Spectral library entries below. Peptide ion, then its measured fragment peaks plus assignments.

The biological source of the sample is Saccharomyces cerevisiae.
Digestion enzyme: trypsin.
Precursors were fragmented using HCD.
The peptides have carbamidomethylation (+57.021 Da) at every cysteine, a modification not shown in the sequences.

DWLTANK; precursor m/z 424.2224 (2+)
(84.045, 14)
(84.081, 13) Imm-K-NH3
(86.097, 100) Imm-L/I
(87.056, 11) Imm-N
(101.072, 9)
(120.082, 22)
(129.103, 32) y1-H2O
(130.066, 12)
(130.087, 9) y1-NH3
(132.082, 22)
(143.046, 29)
(147.114, 16) y1
(154.099, 32)
(155.083, 21)
(159.093, 9) Imm-W
(172.110, 13)
(175.120, 34)
(182.094, 26)
(187.088, 22)
(226.121, 12)
(228.136, 11)
(244.131, 10) y2-NH3
(261.158, 28) y2
(268.168, 9)
(274.121, 83) a2
(284.106, 16) b2-H2O
(302.116, 28) b2
(305.164, 12)
(322.191, 26)
(332.197, 19) y3
(415.241, 56)
(421.260, 23)
(433.245, 34) y4
(458.302, 12)
(518.277, 16)
(535.304, 49)
(546.273, 10)
(546.330, 40) y5
(648.389, 46)
(719.426, 13)
Match confidence: firm